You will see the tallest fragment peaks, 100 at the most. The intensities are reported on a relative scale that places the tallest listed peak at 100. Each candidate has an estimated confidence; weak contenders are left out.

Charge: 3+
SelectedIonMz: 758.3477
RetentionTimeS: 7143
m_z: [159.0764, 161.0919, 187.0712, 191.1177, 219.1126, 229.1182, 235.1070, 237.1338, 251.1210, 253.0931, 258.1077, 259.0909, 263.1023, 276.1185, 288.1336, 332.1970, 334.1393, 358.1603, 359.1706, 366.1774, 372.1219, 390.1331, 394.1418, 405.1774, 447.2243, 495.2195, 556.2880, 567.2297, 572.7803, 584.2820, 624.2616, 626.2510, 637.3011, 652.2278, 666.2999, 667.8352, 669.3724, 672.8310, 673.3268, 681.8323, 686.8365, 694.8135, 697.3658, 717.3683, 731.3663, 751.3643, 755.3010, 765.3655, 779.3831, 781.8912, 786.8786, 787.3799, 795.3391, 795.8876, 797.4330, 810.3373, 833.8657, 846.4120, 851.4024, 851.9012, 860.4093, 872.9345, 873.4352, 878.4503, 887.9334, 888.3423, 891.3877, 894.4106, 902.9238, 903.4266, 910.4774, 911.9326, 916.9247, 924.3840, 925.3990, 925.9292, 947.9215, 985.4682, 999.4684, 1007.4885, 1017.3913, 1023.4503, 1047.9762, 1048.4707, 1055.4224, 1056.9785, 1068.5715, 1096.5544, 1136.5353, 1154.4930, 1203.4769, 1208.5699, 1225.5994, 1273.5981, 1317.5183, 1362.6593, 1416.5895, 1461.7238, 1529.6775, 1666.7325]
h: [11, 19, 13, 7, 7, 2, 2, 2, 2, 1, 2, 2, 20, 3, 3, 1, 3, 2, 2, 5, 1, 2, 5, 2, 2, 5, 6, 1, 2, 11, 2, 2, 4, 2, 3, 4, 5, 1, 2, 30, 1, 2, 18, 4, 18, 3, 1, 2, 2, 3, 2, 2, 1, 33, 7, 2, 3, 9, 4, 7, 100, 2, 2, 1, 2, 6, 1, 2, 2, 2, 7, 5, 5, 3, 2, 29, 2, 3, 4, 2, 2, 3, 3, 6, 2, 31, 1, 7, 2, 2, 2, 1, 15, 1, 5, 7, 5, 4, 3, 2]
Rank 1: AFLDHLVNWEHVEEMFDAA
Probability correct: 0.99
PTMs: none
Molecular formula: C104H145N25O31S
Theoretical neutral mass: 2272.0259 Da
Mass error: -2.0 ppm
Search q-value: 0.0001
Precursor neutral mass: 2272.021 Da
Assigned peaks: int DA-CO at 159.08; y2+ at 161.09; int DA at 187.07; a2+ at 191.12; b2+ at 219.11; int LD at 229.12; int FD-CO at 235.11; int HV at 237.13; int DH at 253.09; y3-H2O+ at 258.11; int EE at 259.09; int FD at 263.10; y3+ at 276.12; b3+ at 332.20; int FDA at 334.14; int VEE at 358.16; int LDH at 366.18; int EEM-H2O at 372.12; int EEM at 390.13; int MFD at 394.14; y4-H2O+ at 405.18; b4+ at 447.22; int EHVE at 495.22; a5+ at 556.29; int NWEH at 567.23; b5+ at 584.28; a6+ at 669.37; b11-H2O++ at 672.83; b11-H2O++ isotope at 673.33; b11++ at 681.83; b6+ at 697.37; b12++ at 731.37; b13-H2O++ at 786.88; b13-NH3++ at 787.38; b13++ at 795.89; b14-H2O++ at 851.40; b14-NH3++ at 851.90; b14++ at 860.41; b8+ at 910.48; b15-H2O++ at 916.92; b15++ at 925.93; b16++ at 999.47; b17-H2O++ at 1047.98; b17-NH3++ at 1048.47; b17++ at 1056.98; b9+ at 1096.55; b10-NH3+ at 1208.57; b10+ at 1225.60; b11+ at 1362.66; b12+ at 1461.72

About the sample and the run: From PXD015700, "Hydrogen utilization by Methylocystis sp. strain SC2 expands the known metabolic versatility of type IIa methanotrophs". organism=Methylocystis hydrogenophila. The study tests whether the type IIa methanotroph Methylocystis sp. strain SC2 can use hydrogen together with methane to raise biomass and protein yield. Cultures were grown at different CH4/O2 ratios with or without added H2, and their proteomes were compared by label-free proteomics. Digestion: trypsin. Spectrometer: Q Exactive.